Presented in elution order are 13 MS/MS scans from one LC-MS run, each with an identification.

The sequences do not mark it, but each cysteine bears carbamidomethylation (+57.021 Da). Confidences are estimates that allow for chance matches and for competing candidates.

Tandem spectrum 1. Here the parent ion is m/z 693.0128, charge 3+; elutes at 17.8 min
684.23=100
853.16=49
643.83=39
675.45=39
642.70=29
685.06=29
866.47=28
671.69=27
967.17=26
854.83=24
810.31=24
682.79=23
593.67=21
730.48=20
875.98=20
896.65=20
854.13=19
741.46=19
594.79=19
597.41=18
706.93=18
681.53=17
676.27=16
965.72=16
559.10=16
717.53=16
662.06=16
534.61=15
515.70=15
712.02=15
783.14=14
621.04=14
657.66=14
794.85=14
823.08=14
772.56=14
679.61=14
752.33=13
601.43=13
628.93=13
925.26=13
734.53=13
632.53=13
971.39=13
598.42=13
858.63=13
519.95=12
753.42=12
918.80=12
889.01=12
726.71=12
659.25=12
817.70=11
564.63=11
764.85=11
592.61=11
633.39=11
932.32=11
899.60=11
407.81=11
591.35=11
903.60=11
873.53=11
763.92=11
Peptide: LQKLNSEGELVDCGTSAQK (confident)
Cleavages seen: 6 of 18
Precursor neutral mass: 2076.017 Da
Fragment ions: b6 (684.23), b6 iso1 (685.06), y8 (866.47), b5 (597.41), b15^2+ (823.08), b14^2+ (772.56), y6 (591.35)

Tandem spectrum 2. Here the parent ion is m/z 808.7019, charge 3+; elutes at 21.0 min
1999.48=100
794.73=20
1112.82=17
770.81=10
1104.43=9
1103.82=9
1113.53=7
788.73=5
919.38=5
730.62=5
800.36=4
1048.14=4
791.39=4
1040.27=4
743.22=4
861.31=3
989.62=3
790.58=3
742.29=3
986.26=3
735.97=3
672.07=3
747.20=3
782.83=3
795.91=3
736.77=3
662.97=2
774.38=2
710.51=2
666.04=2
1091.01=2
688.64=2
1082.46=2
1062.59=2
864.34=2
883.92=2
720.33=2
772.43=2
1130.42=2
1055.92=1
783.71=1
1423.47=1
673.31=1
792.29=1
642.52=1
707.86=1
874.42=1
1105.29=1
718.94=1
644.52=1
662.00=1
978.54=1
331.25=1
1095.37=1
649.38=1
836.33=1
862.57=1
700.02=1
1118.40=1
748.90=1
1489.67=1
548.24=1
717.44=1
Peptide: MAAGHGHEHGHGHGKMELPDYR (fairly confident)
Cleavages seen: 2 of 21
Precursor neutral mass: 2423.084 Da
Fragment ions: b11-H2O (1104.43), b8 (791.39), b15-H2O^2+ (742.29), b19^2+ (986.26), y6-H2O (774.38), b11-H2O iso1 (1105.29)

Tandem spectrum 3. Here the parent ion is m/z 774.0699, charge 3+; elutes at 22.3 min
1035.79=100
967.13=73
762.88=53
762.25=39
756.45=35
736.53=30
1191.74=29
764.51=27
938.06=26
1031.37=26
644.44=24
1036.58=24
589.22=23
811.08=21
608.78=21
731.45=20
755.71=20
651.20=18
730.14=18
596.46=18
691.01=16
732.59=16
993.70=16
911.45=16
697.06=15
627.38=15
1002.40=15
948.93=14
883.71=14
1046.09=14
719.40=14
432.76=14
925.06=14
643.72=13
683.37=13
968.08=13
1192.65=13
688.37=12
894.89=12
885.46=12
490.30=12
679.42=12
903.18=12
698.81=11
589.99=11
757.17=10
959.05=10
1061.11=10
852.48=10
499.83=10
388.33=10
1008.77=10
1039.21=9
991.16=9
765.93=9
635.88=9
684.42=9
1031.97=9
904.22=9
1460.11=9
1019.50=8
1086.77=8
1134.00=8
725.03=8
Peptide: IHHGAIEDKQPEAYLTAADLK (fairly confident)
Cleavages seen: 8 of 20
Precursor neutral mass: 2319.188 Da
Fragment ions: y19^2+ (1035.79), y18^2+ (967.13), y20^3+ (736.53), y11 (1191.74), b17^2+ (938.06), b19^2+ (1031.37), y7 (731.45), y19^3+ (691.01), y11 iso1 (1192.65), y16^2+ (903.18), b3 (388.33)

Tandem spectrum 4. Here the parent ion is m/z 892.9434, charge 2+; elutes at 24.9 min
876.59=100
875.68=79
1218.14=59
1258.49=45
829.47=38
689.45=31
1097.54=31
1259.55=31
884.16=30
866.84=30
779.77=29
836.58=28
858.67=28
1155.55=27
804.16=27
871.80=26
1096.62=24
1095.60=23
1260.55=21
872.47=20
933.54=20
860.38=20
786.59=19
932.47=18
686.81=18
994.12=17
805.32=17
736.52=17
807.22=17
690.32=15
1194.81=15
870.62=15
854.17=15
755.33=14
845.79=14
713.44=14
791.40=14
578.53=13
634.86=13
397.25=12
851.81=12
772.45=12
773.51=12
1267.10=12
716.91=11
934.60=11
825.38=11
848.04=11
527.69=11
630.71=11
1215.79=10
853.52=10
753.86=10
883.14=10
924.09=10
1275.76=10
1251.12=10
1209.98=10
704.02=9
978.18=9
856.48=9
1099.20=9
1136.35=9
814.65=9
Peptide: LNWIYYKDQTGNNR (confident)
Cleavages seen: 4 of 13
Precursor neutral mass: 1783.872 Da
Fragment ions: y10 (1258.49), y6 (689.45), y10 iso1 (1259.55), prec-H2O^2+ (884.16), b6-NH3 or y13^2+ (836.58), b8 (1096.62), y9 (1095.60), y8 (932.47), b3-NH3 (397.25), a6 (825.38), b6 (853.52)

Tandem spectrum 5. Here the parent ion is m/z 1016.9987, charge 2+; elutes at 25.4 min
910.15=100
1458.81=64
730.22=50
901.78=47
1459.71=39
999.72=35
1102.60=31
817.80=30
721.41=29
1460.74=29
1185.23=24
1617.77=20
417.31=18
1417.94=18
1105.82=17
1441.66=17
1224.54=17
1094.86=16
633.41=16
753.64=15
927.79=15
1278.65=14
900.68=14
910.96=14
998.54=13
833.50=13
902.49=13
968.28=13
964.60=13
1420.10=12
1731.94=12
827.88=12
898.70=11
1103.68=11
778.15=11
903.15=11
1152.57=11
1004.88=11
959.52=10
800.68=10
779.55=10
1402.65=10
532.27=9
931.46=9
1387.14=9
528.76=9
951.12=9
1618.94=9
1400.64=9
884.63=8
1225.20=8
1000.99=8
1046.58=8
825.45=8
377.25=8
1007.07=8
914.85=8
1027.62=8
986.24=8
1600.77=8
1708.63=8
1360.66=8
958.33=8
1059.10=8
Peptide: GLCGMGGPRTVVAGSSEAAQK (fairly confident)
Cleavages seen: 3 of 20
Precursor neutral mass: 2031.983 Da
Fragment ions: b8 (730.22), y4 (417.31), y6 or b7 (633.41), a10 (959.52), b15 or y14 (1400.64), y11 (1046.58)

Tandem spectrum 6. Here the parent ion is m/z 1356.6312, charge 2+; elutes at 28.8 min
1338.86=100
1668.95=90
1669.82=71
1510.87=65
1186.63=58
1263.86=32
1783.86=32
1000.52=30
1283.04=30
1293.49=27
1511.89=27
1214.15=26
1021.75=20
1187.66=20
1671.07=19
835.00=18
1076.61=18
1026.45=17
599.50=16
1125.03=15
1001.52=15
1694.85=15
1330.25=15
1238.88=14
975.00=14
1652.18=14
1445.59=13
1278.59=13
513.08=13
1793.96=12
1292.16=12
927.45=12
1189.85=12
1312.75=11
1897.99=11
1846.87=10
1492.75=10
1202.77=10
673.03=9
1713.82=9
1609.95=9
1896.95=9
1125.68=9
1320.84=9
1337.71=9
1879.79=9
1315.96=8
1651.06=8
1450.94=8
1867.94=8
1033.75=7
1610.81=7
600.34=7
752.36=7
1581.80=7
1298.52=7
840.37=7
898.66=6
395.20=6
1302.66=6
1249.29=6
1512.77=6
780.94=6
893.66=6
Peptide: EGVCPEGSIDSAPVKWCALSHQER (fairly confident)
Cleavages seen: 11 of 23
Precursor neutral mass: 2711.248 Da
Fragment ions: y14 (1668.95), y14 iso1 (1669.82), y12 (1510.87), y9 (1186.63), y22^2+ (1263.86), y15 (1783.86), y8 (1000.52), y12 iso1 (1511.89), y21^2+ (1214.15), y9 iso1 (1187.66), y14^2+ (835.00), y19-H2O^2+ (1076.61), b10-H2O (1026.45), y8 iso1 (1001.52), b16-H2O (1694.85), y23^2+ (1292.16), y16 iso1 (1897.99), y12-H2O (1492.75), y16 (1896.95), y6-NH3 (752.36), y13 (1581.80), y7 (840.37)

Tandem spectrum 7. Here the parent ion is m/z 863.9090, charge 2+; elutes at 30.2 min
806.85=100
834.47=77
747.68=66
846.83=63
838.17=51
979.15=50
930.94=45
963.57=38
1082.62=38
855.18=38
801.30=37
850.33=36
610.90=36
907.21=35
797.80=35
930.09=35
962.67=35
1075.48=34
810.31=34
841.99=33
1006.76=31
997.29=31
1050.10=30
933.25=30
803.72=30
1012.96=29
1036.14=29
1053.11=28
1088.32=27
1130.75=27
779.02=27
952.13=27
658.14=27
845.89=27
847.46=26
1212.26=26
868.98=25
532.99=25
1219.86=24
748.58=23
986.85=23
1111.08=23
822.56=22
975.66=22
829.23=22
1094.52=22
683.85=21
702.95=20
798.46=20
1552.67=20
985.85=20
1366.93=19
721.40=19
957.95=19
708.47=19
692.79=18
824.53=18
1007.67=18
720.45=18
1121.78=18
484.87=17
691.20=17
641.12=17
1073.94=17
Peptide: DNMFSGLKINSTEDR (confident)
Cleavages seen: 8 of 14
Precursor neutral mass: 1725.803 Da
Fragment ions: y14^2+ (806.85), y7 (834.47), prec-H2O^2+ (855.18), y8 (962.67), y9 (1075.48), b9 (1006.76), y11 (1219.86), b14 (1552.67), y12 (1366.93), y6 (721.40), b9 iso1 (1007.67)

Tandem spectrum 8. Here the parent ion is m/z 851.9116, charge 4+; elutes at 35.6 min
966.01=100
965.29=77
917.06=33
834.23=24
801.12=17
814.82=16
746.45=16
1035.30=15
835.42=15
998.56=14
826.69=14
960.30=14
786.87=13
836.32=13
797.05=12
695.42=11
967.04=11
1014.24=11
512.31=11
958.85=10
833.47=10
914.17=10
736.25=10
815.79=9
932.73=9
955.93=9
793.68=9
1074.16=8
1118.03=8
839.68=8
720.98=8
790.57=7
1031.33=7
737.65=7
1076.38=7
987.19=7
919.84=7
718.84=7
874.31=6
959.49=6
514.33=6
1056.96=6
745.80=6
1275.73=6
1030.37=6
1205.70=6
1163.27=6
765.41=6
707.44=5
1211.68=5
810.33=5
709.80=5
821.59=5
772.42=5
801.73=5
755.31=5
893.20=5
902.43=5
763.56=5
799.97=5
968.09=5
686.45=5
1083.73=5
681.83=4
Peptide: LGIEVPTYSPNSSQVYNDICERPVDSTHAR (fairly confident)
Cleavages seen: 5 of 29
Precursor neutral mass: 3403.617 Da
Fragment ions: y16^2+ (966.01), y25^3+ (965.29), y15^2+ (917.06), b15^2+ (786.87), b5 (512.31), y18^2+ (1074.16), y6 (686.45)

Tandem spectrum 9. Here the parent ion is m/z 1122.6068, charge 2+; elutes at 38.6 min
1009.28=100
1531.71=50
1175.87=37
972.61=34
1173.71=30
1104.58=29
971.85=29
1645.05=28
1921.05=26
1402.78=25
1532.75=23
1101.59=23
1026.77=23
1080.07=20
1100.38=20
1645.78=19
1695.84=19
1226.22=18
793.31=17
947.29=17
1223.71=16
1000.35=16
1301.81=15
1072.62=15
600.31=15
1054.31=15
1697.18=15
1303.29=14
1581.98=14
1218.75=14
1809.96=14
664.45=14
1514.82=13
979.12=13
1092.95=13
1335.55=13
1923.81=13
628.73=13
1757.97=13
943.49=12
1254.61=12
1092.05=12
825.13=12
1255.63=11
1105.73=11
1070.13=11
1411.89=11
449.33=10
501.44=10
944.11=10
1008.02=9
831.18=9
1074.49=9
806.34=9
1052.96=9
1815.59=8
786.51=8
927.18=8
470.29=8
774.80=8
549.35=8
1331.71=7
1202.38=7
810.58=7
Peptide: VKTTGIIETQFSFKDLNFR (confident)
Cleavages seen: 10 of 18
Precursor neutral mass: 2243.199 Da
Fragment ions: y17^2+ (1009.28), y12 (1531.71), y9 (1173.71), y13 (1645.05), y11 (1402.78), y12 iso1 (1532.75), y8 (1026.77), b15 (1695.84), y10 (1301.81), b6 (600.31), b11 (1218.75), y5 (664.45), y12-NH3 (1514.82), y14 (1757.97), b9 (943.49), b5-NH3 (470.29), y6-H2O (774.80), y4 (549.35)

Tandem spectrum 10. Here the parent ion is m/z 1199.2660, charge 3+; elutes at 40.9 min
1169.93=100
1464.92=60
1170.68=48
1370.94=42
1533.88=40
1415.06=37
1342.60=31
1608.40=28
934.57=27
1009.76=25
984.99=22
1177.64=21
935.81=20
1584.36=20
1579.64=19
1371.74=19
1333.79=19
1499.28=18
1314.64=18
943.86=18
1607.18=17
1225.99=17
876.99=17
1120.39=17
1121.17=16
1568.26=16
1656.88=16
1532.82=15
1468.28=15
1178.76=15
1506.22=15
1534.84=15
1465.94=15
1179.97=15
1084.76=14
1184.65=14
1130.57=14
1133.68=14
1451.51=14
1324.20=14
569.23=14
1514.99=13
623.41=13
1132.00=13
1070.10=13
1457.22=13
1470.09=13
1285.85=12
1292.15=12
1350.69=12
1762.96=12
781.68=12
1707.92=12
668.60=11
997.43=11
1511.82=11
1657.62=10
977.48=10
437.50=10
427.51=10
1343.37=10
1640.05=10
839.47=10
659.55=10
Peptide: ALVVGEVTSGGCQPPQTYHVDDTHLYITIPTAR (fairly confident)
Cleavages seen: 13 of 32
Precursor neutral mass: 3594.776 Da
Fragment ions: y20^2+ (1169.93), y26^2+ (1464.92), y24^2+ (1370.94), y23^2+ (1342.60), y8 (934.57), y29^2+ (1607.18), y30^2+ (1656.88), y10 (1184.65), b12 (1130.57), b6 (569.23), b27^2+ (1470.09), y11 (1285.85), y32^2+ (1762.96)

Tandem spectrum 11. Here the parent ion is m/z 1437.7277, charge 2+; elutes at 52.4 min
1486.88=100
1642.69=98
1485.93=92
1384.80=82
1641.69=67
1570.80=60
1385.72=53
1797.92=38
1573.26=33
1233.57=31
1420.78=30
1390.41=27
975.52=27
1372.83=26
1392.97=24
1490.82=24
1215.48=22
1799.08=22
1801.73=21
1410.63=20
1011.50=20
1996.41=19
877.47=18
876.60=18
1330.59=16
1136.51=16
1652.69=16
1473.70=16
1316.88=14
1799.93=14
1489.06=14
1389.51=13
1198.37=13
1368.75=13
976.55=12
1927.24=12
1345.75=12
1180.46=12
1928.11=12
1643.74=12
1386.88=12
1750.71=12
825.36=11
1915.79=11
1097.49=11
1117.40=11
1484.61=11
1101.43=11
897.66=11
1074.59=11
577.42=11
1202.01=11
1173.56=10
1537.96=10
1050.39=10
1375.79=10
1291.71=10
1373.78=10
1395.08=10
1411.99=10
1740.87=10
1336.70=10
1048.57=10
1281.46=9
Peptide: SVGATDGSSWEGVGVTPNVVVSSELALTR (fairly confident)
Cleavages seen: 10 of 28
Precursor neutral mass: 2873.441 Da
Fragment ions: y14 iso1 (1486.88), y14 (1485.93), y13 (1384.80), y16 (1641.69), y13 iso1 (1385.72), y18 (1797.92), b13 (1233.57), y9 (975.52), b16 (1490.82), b13-H2O (1215.48), y18 iso1 (1799.08), y8 (876.60), b15 (1389.51), y9 iso1 (976.55), y19 (1927.24), y19 iso1 (1928.11), y10 (1074.59), y11 (1173.56), y17 (1740.87)

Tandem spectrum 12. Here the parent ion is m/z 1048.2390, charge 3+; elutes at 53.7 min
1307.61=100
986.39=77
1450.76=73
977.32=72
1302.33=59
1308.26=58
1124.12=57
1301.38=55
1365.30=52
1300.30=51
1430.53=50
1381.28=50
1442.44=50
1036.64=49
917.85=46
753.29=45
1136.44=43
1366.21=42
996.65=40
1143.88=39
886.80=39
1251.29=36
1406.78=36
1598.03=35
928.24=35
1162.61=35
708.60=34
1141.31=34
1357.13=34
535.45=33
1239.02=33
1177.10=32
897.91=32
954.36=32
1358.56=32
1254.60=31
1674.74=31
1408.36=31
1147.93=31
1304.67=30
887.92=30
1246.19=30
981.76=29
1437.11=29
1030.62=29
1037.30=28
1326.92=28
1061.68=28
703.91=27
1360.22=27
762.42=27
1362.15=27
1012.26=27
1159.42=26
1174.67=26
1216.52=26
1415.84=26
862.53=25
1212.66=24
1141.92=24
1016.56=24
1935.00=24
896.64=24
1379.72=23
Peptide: TLAKETFAATASQLHSNVVNYVQQILAPK (fairly confident)
Cleavages seen: 8 of 28
Precursor neutral mass: 3141.695 Da
Fragment ions: b27^2+ (1450.76), b21^2+ (1124.12), y25^2+ (1365.30), b17^2+ (886.80), y21^2+ (1141.31), y22^2+ (1177.10), b25^2+ (1358.56), y19^3+ (703.91), b12-H2O (1174.67), b14-H2O (1415.84), b8 (862.53), b10-H2O (1016.56), y8 (896.64)

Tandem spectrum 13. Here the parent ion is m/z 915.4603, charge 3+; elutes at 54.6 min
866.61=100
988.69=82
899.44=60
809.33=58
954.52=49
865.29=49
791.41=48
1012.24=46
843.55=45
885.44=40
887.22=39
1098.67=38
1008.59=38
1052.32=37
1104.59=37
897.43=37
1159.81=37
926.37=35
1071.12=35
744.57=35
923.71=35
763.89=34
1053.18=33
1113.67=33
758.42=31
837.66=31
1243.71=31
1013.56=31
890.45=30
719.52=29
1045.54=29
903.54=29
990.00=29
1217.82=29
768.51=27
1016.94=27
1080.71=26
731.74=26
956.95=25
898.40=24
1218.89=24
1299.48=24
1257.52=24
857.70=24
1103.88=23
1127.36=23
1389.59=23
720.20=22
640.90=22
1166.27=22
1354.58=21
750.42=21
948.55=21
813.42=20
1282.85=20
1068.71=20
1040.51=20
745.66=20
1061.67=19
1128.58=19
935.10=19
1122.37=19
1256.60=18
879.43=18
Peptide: APTIEQMKDVYIVQDLMETDLYK via the M+1 peak (fairly confident)
Cleavages seen: 9 of 22
Precursor neutral mass: 2743.359 Da (M+1 peak)
Fragment ions: b15^2+ (866.61), b17^2+ (988.69), y7 or b8 (899.44), b14^2+ (809.33), y14^2+ (865.29), b10 (1113.67), b21^2+ (1217.82), y6 (768.51), b22^2+ (1299.48), b19^2+ (1103.88), y9 (1127.36), b12 (1389.59), y11 (1354.58), y6-H2O (750.42)

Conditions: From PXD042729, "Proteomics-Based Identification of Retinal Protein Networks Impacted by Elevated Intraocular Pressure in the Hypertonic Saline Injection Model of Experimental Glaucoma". The specimen is from Rattus norvegicus. The study asks how elevated intraocular pressure changes the retina proteome in a rat model of glaucoma. Ocular hypertension was induced in male retired breeder Brown Norway rats by hypertonic saline injection into an episcleral vein, and retinae were collected three weeks later. These were compared with normotensive control retinae by label-free shotgun proteomics, with selected proteins verified by targeted PRM. Conditions of this sample: strain: Brown Norway; material: retina. The proteins had been digested by trypsin. Instrument: LTQ Orbitrap Velos. Fragment masses are of low resolution, good to about 0.5 m/z.